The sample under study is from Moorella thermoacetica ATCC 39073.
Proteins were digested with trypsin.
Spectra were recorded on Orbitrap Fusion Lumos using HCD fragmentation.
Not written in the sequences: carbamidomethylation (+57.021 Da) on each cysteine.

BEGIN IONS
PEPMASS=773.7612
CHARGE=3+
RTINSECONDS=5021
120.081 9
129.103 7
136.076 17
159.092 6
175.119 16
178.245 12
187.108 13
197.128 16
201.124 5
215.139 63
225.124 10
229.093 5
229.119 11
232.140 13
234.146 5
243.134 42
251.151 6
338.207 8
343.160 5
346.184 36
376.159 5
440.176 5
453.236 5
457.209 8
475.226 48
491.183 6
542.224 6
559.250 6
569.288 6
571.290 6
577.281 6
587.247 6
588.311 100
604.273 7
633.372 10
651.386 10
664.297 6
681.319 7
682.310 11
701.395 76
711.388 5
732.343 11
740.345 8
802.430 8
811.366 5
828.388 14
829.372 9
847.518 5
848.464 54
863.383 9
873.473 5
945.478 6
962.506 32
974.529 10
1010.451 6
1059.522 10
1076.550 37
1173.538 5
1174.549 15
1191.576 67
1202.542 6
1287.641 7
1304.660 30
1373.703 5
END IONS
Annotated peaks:
651.386  b6
974.529  y10
633.372  b6-H2O
802.430  y8
129.103  y1-H2O
251.151  b2
201.124  y2-NH3
873.473  y9
1373.703  y14
847.518  b8
Peptide call: HLTVTVPVVDGQVTAGVEADLAK
Reliability: good
Other possibilities: none in contention
PTMs: none
Formula: C102H171N27O34
Monoisotopic mass: 2318.2482 Da
Precursor error: +5.9 ppm
Backbone bonds with an ion: 7 of 22
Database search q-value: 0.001
Neutral mass: 2318.262 Da
Order taken from the database: H1-L2, T3-V6, P7-V8, D10-V13, G16-K23
Another precursor seems to contribute: ELLDNNFILENGR [z=2] - y1 175.119, y2 232.140, b2 243.134, y3 346.184, y4 475.226, y5 588.311, y6 701.395, y7 848.464, y8 962.506, y9 1076.550, y10 1191.576, y11 1304.660